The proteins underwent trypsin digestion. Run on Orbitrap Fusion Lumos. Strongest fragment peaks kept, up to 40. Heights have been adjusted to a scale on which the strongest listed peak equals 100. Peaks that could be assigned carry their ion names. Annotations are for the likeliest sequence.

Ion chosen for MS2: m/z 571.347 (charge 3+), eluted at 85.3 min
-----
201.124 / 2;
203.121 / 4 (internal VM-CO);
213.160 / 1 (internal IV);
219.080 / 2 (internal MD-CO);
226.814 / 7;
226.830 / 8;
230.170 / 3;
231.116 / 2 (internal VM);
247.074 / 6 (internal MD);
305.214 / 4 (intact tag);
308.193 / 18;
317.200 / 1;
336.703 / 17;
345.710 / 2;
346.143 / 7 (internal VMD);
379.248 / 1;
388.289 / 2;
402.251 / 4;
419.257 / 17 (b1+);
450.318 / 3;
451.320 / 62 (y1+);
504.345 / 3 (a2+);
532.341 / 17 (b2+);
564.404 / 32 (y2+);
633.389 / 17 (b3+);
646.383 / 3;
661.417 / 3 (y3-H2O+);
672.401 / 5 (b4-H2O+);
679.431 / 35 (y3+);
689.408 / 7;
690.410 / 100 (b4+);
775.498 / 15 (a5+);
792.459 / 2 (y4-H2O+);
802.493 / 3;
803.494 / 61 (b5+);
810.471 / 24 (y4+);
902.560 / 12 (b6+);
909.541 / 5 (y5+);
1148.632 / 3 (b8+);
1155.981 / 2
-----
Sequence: (tmtpro)-NITGIVMDLK(tmtpro) 0.99
Calculated monoisotopic mass: 1711.0199 Da
Backbone bonds with an ion: 9 of 9
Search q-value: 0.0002
Observed mass: 1711.019 Da